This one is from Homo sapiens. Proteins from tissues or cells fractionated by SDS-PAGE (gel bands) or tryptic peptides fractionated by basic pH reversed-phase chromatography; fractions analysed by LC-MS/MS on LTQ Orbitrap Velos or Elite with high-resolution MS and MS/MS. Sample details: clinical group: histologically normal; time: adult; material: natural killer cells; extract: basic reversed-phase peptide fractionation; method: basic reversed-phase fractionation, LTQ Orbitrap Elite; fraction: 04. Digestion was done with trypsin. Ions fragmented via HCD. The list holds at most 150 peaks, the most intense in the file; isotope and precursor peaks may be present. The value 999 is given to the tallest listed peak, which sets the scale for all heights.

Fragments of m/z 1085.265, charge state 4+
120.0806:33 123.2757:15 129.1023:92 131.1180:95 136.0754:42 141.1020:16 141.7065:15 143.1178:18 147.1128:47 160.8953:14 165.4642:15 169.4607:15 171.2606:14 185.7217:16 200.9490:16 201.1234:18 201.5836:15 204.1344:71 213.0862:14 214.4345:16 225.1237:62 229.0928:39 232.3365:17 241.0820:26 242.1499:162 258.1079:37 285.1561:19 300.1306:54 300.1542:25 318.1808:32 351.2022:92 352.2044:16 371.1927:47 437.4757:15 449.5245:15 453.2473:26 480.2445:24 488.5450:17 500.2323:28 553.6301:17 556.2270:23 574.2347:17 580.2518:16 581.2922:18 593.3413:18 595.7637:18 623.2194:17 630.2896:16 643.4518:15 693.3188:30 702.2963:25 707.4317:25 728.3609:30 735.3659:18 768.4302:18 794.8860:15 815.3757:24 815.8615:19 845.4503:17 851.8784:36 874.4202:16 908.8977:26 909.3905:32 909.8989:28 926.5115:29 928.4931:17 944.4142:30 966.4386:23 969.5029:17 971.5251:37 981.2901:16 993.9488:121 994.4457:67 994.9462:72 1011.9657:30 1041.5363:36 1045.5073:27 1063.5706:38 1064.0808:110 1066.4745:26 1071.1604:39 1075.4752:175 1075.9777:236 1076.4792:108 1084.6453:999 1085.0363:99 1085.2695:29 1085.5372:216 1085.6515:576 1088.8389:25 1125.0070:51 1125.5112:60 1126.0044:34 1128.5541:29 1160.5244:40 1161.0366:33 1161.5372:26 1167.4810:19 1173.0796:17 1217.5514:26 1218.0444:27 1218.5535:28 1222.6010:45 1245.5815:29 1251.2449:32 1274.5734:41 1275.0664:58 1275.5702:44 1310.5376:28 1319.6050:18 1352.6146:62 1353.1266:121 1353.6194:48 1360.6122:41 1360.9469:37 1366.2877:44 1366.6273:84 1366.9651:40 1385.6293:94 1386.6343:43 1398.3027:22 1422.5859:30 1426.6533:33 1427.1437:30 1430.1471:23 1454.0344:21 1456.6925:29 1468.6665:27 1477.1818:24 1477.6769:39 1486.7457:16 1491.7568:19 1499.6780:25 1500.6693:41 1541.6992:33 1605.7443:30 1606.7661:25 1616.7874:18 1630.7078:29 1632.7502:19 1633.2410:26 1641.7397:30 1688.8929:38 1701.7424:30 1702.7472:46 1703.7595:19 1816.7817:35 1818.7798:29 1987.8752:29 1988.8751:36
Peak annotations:
147.1128,y1
204.1344,y2
351.2022,y3
480.2445,y4
581.2922,y5
728.3609,y6
1385.6293,y12
693.3188,y12^2+
1499.6780,y13
1630.7078,y14
815.8615,y14^2+
1701.7424,y15
1816.7817,y16
908.8977,y16^2+
993.9488,y18^2+
1075.4752,y19^2+
1125.0070,y20^2+
1160.5244,y21^2+
1217.5514,y22^2+
1274.5734,y23^2+
1352.6146,y25^2+
242.1499,b2
371.1927,b3
500.2323,b4
702.2963,b6
815.3757,b7
944.4142,b8
1128.5541,b10
129.1023,y1-H2O
1066.4745,y19-H2O^2+
225.1237,b2-NH3
1616.7874,b14-NH3
229.0928,NN internal
258.1079,QE internal
285.1561,NAV internal
300.1306,NNA internal
300.1542,IDA internal
120.0806,F immonium
136.0754,Y immonium
352.2044,y3 isotope
994.4457,y18^2+ isotope
994.9462,y18^2+ 2nd isotope
1075.9777,y19^2+ isotope
1076.4792,y19^2+ 2nd isotope
1125.5112,y20^2+ isotope
1126.0044,y20^2+ 2nd isotope
1218.0444,y22^2+ isotope
1218.5535,y22^2+ 2nd isotope
1275.0664,y23^2+ isotope
1275.5702,y23^2+ 2nd isotope
1353.1266,y25^2+ isotope
1353.6194,y25^2+ 2nd isotope
1386.6343,y12 isotope
1500.6693,y13 isotope
1702.7472,y15 isotope
1703.7595,y15 2nd isotope
Likeliest peptide: LQEESDLELAKETFGVNNAVYGIDAMNPSSRDDFTEFGK as its M+1 isotope (70%); or LQEESDLELAKETFGVN[+0.9840]NAVYGIDAMNPSSRDDFTEFGK (20%)
The 1 Da shift has two readings: isotope or deamidation.
Source protein: Eukaryotic translation initiation factor 3 subunit J (EIF3J, O75822) | Location: 123-161 | Species: Homo sapiens | Neutral mass: 4337.031 Da (M+1 peak)